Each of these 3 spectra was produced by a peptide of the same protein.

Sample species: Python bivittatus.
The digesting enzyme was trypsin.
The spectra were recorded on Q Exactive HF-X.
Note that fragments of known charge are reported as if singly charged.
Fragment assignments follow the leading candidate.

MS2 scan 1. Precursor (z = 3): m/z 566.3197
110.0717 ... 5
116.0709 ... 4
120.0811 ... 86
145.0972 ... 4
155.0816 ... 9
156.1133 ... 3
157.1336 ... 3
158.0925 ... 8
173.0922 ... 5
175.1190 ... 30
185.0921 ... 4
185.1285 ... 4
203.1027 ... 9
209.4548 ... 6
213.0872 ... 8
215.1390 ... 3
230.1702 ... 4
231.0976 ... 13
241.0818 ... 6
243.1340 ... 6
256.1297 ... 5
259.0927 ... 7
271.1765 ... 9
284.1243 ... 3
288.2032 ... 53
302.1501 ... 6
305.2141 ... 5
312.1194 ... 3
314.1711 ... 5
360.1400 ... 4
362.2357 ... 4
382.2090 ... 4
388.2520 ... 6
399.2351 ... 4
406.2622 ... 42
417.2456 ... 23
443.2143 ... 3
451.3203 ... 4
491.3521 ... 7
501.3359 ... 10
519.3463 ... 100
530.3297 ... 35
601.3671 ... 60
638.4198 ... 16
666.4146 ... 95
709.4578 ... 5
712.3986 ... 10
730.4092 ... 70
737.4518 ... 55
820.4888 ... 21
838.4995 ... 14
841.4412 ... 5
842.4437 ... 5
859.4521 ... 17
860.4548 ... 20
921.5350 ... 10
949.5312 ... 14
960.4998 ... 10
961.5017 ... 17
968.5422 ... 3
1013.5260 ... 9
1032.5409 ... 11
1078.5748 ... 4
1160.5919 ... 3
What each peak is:
imm(F): 120.08
int. AT-CO: 145.10
int. AT-H2O: 155.08
int. AL-CO: 157.13
y1-NH3: 158.09
int. AT: 173.09
y1: 175.12
int. AL: 185.13
int. TE-CO: 203.10
int. TE-H2O: 213.09
int. LE-CO: 215.14
int. TE: 231.10
int. EE-H2O: 241.08
int. LE: 243.13
int. EE: 259.09
y2-NH3: 271.18
y2: 288.20
intact tag: 305.21
int. EAL: 314.17
int. TEE: 360.14
y3-H2O: 399.24
b1: 406.26
y3: 417.25
int. EEAL: 443.21
a2: 491.35
b2-H2O: 501.34
b2: 519.35
y4: 530.33
y5: 601.37
a3: 638.42
b3: 666.41
a4: 709.46
y6-H2O: 712.40
y6: 730.41
b4: 737.45
b5-H2O: 820.49
b5: 838.50
y7-H2O: 841.44
y7-H2O isotope: 842.44
y7: 859.45
b6-H2O: 949.53
y8: 960.50
y9-H2O: 1013.53
b7-H2O: 1078.57
y10-H2O: 1160.59
Best match: (+304.21)-TLFATEEALEIR
Match probability: 0.99

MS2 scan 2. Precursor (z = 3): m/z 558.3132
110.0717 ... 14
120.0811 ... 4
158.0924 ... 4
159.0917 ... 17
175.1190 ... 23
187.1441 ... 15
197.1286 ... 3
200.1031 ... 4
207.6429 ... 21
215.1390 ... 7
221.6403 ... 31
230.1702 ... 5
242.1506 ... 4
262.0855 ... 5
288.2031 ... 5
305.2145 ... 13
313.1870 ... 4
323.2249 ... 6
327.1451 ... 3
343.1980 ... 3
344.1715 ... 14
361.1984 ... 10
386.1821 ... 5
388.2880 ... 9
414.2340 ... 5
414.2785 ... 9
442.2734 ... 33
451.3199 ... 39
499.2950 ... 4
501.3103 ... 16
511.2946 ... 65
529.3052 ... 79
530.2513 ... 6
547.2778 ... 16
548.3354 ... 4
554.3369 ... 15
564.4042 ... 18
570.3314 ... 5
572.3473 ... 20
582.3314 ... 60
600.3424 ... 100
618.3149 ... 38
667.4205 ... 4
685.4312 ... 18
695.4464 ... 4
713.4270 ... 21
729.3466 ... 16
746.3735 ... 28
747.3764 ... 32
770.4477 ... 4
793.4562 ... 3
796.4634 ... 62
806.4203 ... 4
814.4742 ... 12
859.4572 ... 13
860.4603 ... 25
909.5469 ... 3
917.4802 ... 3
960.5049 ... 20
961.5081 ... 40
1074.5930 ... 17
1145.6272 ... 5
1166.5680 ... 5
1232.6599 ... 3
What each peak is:
imm(H): 110.07
y1-NH3: 158.09
imm(W): 159.09
y1: 175.12
int. IT-CO: 187.14
int. IT-H2O: 197.13
int. QA: 200.10
int. IT: 215.14
b1++: 221.64
int. IQ: 242.15
intact tag: 305.21
int. IQA: 313.19
int. TIQ: 343.20
y2-NH3: 344.17
y2: 361.20
int. QAW: 386.18
int. TIQA: 414.23
a1: 414.28
b1: 442.27
a2: 501.31
b2-H2O: 511.29
b2: 529.31
y3-NH3: 530.25
y3: 547.28
a3: 572.35
b3-H2O: 582.33
b3: 600.34
y4: 618.31
a4: 685.43
b4: 713.43
y5-NH3: 729.35
y5: 746.37
b5-H2O: 796.46
b5: 814.47
y6: 859.46
b6-H2O: 909.55
y7: 960.50
Best match: (+304.21)-HSAITIQAWWR
Match probability: 0.99

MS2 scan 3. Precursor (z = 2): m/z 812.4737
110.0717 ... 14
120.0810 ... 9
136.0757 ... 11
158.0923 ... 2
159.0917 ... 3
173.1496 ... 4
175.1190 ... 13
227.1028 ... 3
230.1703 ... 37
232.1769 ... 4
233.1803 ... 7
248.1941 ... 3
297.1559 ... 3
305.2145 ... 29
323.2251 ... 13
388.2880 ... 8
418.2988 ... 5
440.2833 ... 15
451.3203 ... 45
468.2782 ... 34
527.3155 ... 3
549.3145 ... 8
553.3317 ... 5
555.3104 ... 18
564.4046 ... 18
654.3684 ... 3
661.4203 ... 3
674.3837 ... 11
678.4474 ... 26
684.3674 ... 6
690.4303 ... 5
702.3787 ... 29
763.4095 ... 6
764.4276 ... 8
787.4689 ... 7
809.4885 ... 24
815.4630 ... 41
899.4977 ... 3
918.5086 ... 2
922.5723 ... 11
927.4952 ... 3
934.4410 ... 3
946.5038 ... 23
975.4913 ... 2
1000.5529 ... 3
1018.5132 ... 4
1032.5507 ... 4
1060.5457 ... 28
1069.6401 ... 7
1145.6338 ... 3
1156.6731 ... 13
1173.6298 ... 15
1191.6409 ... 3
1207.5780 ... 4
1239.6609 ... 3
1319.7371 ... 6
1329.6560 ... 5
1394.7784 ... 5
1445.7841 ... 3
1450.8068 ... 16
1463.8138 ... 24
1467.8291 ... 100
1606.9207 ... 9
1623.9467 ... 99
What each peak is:
imm(F): 120.08
imm(Y): 136.08
intact tag: 305.21
a1: 440.28
y1: 451.32
b1: 468.28
a2: 527.32
b2: 555.31
y2: 564.40
y3-NH3: 661.42
a3: 674.38
y3: 678.45
b3-H2O: 684.37
b3: 702.38
a4: 787.47
y4: 809.49
b4: 815.46
a5: 918.51
y5: 922.57
b5: 946.50
a6: 1032.55
b6: 1060.55
y6: 1069.64
a7: 1145.63
y7: 1156.67
b7: 1173.63
precursor: 1623.95
Best match: (+304.21)-YSFLMNLK(+304.21)
Match probability: 0.99

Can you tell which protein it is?
Unconventional myosin-Ic (MYO1C, A0A9F2R652).

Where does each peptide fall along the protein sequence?
TLFATEEALEIR (688-699), HSAITIQAWWR (725-735), YSFLMNLK (780-787).

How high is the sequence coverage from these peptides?
3% of the sequence (31 out of 1029 residues).